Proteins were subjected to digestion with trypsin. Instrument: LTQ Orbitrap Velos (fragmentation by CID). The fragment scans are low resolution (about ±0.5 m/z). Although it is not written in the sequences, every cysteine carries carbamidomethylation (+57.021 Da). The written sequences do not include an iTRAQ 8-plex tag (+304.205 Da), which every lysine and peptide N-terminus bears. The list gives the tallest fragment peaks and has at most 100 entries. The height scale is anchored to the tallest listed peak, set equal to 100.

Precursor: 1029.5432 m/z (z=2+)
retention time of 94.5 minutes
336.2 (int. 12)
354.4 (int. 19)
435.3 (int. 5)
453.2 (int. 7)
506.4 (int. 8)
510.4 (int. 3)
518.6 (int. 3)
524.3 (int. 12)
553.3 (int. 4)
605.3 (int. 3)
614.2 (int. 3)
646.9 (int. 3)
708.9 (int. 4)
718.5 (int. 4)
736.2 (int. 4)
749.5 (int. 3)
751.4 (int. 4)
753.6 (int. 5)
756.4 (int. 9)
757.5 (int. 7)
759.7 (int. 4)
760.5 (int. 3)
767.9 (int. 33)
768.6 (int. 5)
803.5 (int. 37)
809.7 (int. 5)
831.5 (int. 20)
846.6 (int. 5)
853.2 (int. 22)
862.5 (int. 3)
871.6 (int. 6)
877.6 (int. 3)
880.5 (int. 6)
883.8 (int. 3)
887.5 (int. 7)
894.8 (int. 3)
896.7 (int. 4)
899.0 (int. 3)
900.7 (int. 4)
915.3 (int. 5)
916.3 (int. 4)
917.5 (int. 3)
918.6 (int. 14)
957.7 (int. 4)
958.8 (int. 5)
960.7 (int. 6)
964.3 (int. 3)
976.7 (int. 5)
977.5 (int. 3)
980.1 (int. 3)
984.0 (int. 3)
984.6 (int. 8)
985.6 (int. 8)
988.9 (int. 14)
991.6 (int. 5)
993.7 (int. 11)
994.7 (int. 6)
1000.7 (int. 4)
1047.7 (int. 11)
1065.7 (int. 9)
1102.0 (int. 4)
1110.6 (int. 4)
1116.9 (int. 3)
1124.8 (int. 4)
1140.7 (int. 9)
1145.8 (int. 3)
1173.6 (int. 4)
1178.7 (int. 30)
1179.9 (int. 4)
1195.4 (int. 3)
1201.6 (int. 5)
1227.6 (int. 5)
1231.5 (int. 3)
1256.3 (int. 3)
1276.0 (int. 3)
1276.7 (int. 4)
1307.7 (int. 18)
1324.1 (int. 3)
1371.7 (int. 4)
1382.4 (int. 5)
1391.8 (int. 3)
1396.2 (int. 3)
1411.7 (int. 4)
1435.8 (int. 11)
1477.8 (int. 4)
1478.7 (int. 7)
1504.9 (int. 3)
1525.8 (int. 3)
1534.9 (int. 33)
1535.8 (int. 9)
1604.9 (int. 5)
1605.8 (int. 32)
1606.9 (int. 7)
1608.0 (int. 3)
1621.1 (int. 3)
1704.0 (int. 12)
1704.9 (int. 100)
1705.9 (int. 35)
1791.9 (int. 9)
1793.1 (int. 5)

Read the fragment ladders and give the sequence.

The precursor's neutral mass is 2057.072 Da, given m/z 1029.5432 and charge 2+.

Take water plus a proton (19.018) as the start and read the y series from the C-terminus:
y? 354.4: +335.4 = a gap, left open
y? 453.2: +98.8 = V
y? 524.3: +71.1 = A
y? 751.4: +227.1 = a gap (could be A + R, or L/I + N, or Q + V, in either order)
y? 880.5: +129.1 = E
y? 993.7: +113.2 = L/I
y? 1140.7: +147.0 = F
y? 1227.6: +86.9 = S
y? 1411.7: +184.1 = a gap (could be A + L/I, or P + S, in either order)
y? 1525.8: +114.1 = N
Subtracting the last y ion from MH+: 532.3 = a gap (could be D + L/I, or E + V, or M + P, or N + N, after taking off the terminal +304.21, in either order)

Take a proton (1.007) as the start and read the b series from the N-terminus:
b? 831.5: +830.5 = a gap, left open
b? 918.6: +87.1 = S
b? 1065.7: +147.1 = F
b? 1178.7: +113.0 = L/I
b? 1307.7: +129.0 = E
b? 1435.8: +128.1 = Q
b? 1534.9: +99.1 = V
b? 1605.8: +70.9 = A
b? 1704.9: +99.1 = V
b? 1791.9: +87.0 = S
MH+ - H2O - last b ion: 248.2 = a gap (could be F + T, or M(+15.99) + T, in either order)

These steps get as far as [532.3]N[184.1]SFLEQVAVS[248.2], leaving the gaps open. Leu and Ile weigh the same, so both are written L.

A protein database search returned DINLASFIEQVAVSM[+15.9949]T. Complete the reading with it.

The gap of 532.3 is [+304.2054]-DI, calculated 532.316.
The gap of 184.1 is LA, calculated 184.121.
The gap of 248.2 is M[+15.9949]T, calculated 248.083.
Whole peptide: calculated 2057.066 Da, measured 2057.072.

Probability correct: 99%
Peak labels: y3 at 354.4 | y4 at 453.2 | y5 at 524.3 | y7 at 751.4 | y8 at 880.5 | y9 at 993.7 | y10 at 1140.7 | y11 at 1227.6 | y13 at 1411.7 | y14 at 1525.8 | b5 at 831.5 | b6 at 918.6 | b7 at 1065.7 | b8 at 1178.7 | b9 at 1307.7 | b10 at 1435.8 | b11 at 1534.9 | b12 at 1605.8 | b13 at 1704.9 | b14 at 1791.9 | y3-H2O at 336.2 | y4-H2O at 435.3 | y5-H2O at 506.4 | y6-H2O at 605.3 | y8-H2O at 862.5 | b6-H2O at 900.7 | b7-H2O at 1047.7 | a5 at 803.5 | y9 M+1 at 994.7 | b8 M+1 at 1179.9 | b11 M+1 at 1535.8 | b12 M+1 at 1606.9 | b13 M+1 at 1705.9 | b14 M+1 at 1793.1